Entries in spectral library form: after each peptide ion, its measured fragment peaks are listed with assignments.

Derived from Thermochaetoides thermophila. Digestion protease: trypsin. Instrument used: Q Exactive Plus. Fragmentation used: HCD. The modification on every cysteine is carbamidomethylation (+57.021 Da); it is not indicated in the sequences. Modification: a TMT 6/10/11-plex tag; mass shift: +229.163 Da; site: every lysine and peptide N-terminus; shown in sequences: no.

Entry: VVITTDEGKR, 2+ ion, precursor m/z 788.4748
110.071 2
112.087 3 imm R-NH3
138.635 2
141.101 2
155.125 3
156.122 3
157.980 3
158.136 3
173.149 4
173.467 12
175.118 17 y1
176.159 3
186.152 2
188.158 2
197.116 3
229.167 2
230.170 57 intact tag
248.180 7
249.098 2
301.242 27 a1
313.243 2
328.234 2
329.237 54 b1
359.724 4
376.275 4
400.312 5 a2
428.306 48 b2
513.397 2 a3
541.389 29 b3
574.828 2 y8++
589.397 30 y3
624.362 5 y9++
624.424 2 b4-H2O
628.379 2
642.436 9 b4
657.449 3
658.408 3
660.408 4
660.909 15
667.376 4
696.147 2
700.431 3 y4-H2O
701.414 15 b9++
709.924 13
710.425 35
718.440 66 y4
733.408 2
736.447 2
738.912 4
743.488 2 b5
757.459 2
757.957 5
758.461 21
765.962 3
766.462 23
770.958 3
771.459 5
778.969 7
779.470 43 p-H2O++
779.965 100 p-NH3++
816.439 5 y5-NH3
833.466 9 y5
858.512 56 b6
934.512 11 y6
974.522 2
975.533 3
987.552 13 b7
1014.538 2
1018.537 6 y7-NH3
1035.561 37 y7
1088.613 5
1091.606 3
1131.622 6 y8-NH3
1147.648 3
1148.644 39 y8
1187.689 2
1229.706 2 y9-H2O
1230.689 9 y9-NH3
1246.706 3
1247.713 64 y9
1247.855 2
1262.720 2
1264.732 2
1265.731 2
1346.785 15
1359.784 3
1360.794 3
1361.802 3
1362.787 2
1374.818 3
1376.808 3
1377.802 5
1400.796 4
1401.816 12
1403.808 12
1413.467 2
1417.814 14
1418.817 46
1420.828 46
1421.827 67
Estimated confidence: high

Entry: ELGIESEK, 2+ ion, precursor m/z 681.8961
133.043 2
133.962 4
134.185 2
136.075 7
158.135 2
170.472 2
173.149 2
173.464 15
173.474 3
175.118 4
176.159 5
188.159 3
229.166 2
230.170 60 intact tag
248.180 7
272.171 3
273.211 2
301.206 4
330.267 2
331.217 18 a1
343.253 2
359.185 2
359.212 51 b1
366.716 2
375.271 2
376.275 27 y1
397.407 2
429.201 2
429.264 5
432.200 3
444.299 9 a2
447.311 3
450.741 2
472.296 30 b2
487.306 2 y2-H2O
490.316 6
505.318 8 y2
529.317 22 b3
537.876 2
559.338 2
574.330 2
592.349 26 y3
605.343 3
607.363 2
614.405 6 a4
629.882 2
630.364 3
631.295 5
631.395 5
635.358 10
642.401 21 b4
658.390 2
658.892 2
659.405 2
659.920 3
672.892 15 p-H2O++
691.386 2
703.380 4 y4-H2O
721.391 27 y4
728.448 15
732.417 2
743.446 4 a5
746.320 5
757.424 2
760.418 5
771.443 26 b5
802.454 2
803.386 2
817.438 3
834.474 9 y5
847.450 3
858.476 6 b6
872.453 4
873.470 2
890.485 4
891.497 38 y6
906.353 5
937.464 2
944.510 2
959.516 4 a7
965.237 2
975.501 3
987.517 15 b7
1003.567 4
1004.466 2
1004.580 36 y7
1115.613 2
1126.436 2
1133.624 19
1172.626 2
1176.616 2
1186.641 2
1187.646 7
1188.648 7
1190.647 4
1203.669 2
1204.658 34
1205.658 100
1207.514 2
1235.661 2
Estimated confidence: high

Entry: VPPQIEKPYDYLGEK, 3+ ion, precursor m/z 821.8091
110.071 4
118.676 3
118.732 3
120.080 4
136.076 5 imm Y
159.091 6
173.149 4
173.463 7
173.473 5
175.086 4
175.118 4
175.156 2
176.159 5
195.112 2 int PP
199.107 2
212.103 3
226.118 4 int PQ
230.170 65 intact tag
248.180 12
278.149 3
296.160 4
301.206 2
301.243 39 a1
323.171 4 int PPQ
328.235 3
329.238 65 b1
367.233 3
376.274 16 y1
395.228 4
400.257 2
407.758 3
426.290 3 b2
436.256 3 int PPQI
457.770 5
461.782 6
473.327 16
505.319 3 y2
539.825 21
562.339 18 y3
565.297 5 int PPQIE
587.372 3
587.427 3
601.327 2
625.897 11 b7++
649.353 8
651.403 2 b4
665.840 4
675.422 5 y4
679.043 3
679.378 5
684.423 26
704.319 2
704.822 3
711.726 3
712.059 4
712.397 41 y14+++
755.956 2 b9++
785.948 13 y9++
808.465 6
813.467 12 b10++
815.808 4 p-H2O+++
825.497 2 int PQIEK
838.486 27 y5
850.470 8 y10++
852.394 5
858.441 3
893.529 3 b6
894.549 2
895.504 2
905.491 2
907.007 7 y11++
914.531 4
922.553 10 int PPQIEK
937.913 3
938.417 18
946.412 14
953.515 6 y6
958.501 2
962.531 5 y12-NH3++
969.530 5
971.041 8 y12++
981.593 3
989.024 3
989.530 10
1018.559 2
1019.058 3
1019.565 21 y13++
1025.461 3
1039.451 9
1045.077 4
1059.092 2 y14-H2O++
1059.591 7
1067.587 8
1068.091 100 y14++
1078.644 7
1117.620 6
1146.133 3
1153.156 10
1213.628 24 y8
1297.702 7
Estimated confidence: high

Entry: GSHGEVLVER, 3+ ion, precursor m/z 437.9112
110.071 41 imm H
111.055 4
112.087 2 imm R-NH3
116.070 2
119.049 4
120.080 2
136.075 58
147.044 3
158.092 5 y1-NH3
159.076 2 int GE-CO
173.468 7
175.118 25 y1
185.164 4 int VL-CO
187.071 5 int GE
195.087 4 int HG
201.123 3 int EV-CO
213.159 4 int VL
229.117 4 int EV
230.169 13 intact tag
233.092 4
233.142 5
239.113 3
241.645 2
242.147 67
247.139 2 b3-H2O++
248.180 7
251.102 3
255.144 6
256.144 42 b3++
269.124 5
270.155 2
270.657 7
272.171 2
284.655 28 b4++
286.138 4 int GEV
287.133 5 y2-NH3
287.191 6 b1
299.138 4
304.161 6 y2
316.217 4
335.178 17
344.212 2
346.228 8 a2
349.176 42 b5++
356.213 2 b2-H2O
364.709 8
370.733 2
371.213 2
373.239 6
374.222 26 b2
375.707 2
376.274 17
384.712 8
386.202 4 y3-NH3
398.710 12 b6++
403.229 18 y3
405.751 4
406.252 100
413.176 2
414.732 2
423.244 12
427.250 4
430.738 2
433.296 6
441.173 2
473.247 2
483.286 7 a3
491.248 3
499.285 2 y4-NH3
511.281 7 b3
516.313 38 y4
517.785 2
523.344 11
540.336 6
546.380 2
548.323 11
566.287 2
568.302 6 b4
574.796 6
582.332 2
604.331 3
615.381 25 y5
634.376 2
651.401 5
654.370 2
655.385 2
656.382 5
657.379 9
669.350 4 a5
691.398 5
697.345 9 b5
708.423 26
711.387 2
721.378 3
726.414 3 y6-H2O
744.423 10 y6
783.437 3 y7-H2O
796.413 2 b6
801.445 26 y7
845.483 2
Estimated confidence: high

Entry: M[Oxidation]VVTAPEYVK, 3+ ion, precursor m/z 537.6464
110.071 6
120.080 3
136.075 33 imm Y
143.117 19
167.055 3
173.467 8
175.119 4
185.092 3
199.107 21 int PE-CO
201.122 2 int VT
213.087 2
224.643 5
225.097 3
227.102 37 int PE
230.170 17 intact tag
232.140 2
235.143 5
248.180 5
256.201 10
274.176 8
276.166 3
288.174 2
299.061 10
301.057 3
306.698 3
329.190 3
329.692 13
338.197 10
338.698 11
345.224 3
365.211 6
375.271 4
376.274 100 y1
377.204 11 b1
390.165 11 int PEY
412.273 3 b2-CH4SO
415.035 2
416.035 4
417.032 2
423.748 7 y5-H2O++
432.754 19 y5++
447.312 3
448.279 3 a2
463.306 13
474.341 3
475.343 63 y2
476.273 19 b2
489.358 18
492.231 2
511.343 9 b3-CH4SO
529.313 3
547.348 2 a3
557.276 4
563.791 4
568.363 2
575.341 17 b3
578.333 14
588.427 4
594.380 8
607.308 3
612.391 18 b4-CH4SO
616.377 8
621.273 11
625.648 5
630.364 3
632.361 5
637.402 4
638.406 80 y3
655.435 5
658.377 24 b4-H2O
663.847 3
665.418 9
670.358 5
675.386 17
676.389 44 b4
683.428 23 b5-CH4SO
703.400 4
719.433 7 a5
720.894 2
729.415 15 b5-H2O
734.358 18
736.355 3
746.419 3
747.425 59 b5
759.408 2
762.417 6
767.448 36 y4
783.446 5
828.478 3
847.440 4
852.466 2
864.500 30 y5
870.473 2
874.434 10
876.477 2
909.522 10 b7-CH4SO
934.475 3
973.520 20 b7
989.515 8
1021.465 3
Estimated confidence: high

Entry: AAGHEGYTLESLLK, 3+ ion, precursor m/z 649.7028
110.071 50 imm H
120.080 27
136.075 26 imm Y
149.538 12
149.544 20
149.550 19
149.557 54
149.564 18
149.571 18
149.577 11
159.091 14
169.133 17
173.471 17
175.118 30
183.149 14
197.128 27
226.118 54
227.102 9
230.170 92 intact tag
244.128 30
248.180 100
269.667 9
283.665 21 b4++
290.145 18
296.196 21
315.166 16
330.698 10
343.254 17
348.186 19 b5++
365.237 23
373.243 25
376.275 100 y1
376.696 56 b6++
388.746 12
429.265 13 b3
433.295 12
444.231 41
447.311 32
453.718 10
456.283 9
456.336 14
458.228 29 b7++
463.306 10
486.740 10
489.358 51 y2
490.318 9
499.747 83 b8-H2O++
502.244 30
505.317 10
508.752 25 b8++
549.267 14
563.336 9
566.326 21 b4
578.342 23
602.442 18 y3
603.362 22
604.374 9
605.810 16
607.337 15
608.699 14
609.034 43
617.356 11
617.606 13
627.436 10
629.812 21 b10++
655.345 14
658.398 14
660.390 36
664.323 20 b11-H2O++
689.475 60 y4
715.919 11
716.420 11
742.430 20
744.403 37
745.479 17
752.387 11 b6
753.406 48
753.909 57
760.095 16
773.477 25
800.507 9 y5-H2O
801.437 9
807.954 15
811.521 15
815.452 10
818.518 48 y5
822.803 10
829.536 20
859.425 21
870.487 11
906.430 23
912.548 9
913.050 19
931.603 17 y6
960.472 23
963.553 9
974.553 14
1003.482 60
1032.650 15 y7
1097.530 14
Estimated confidence: high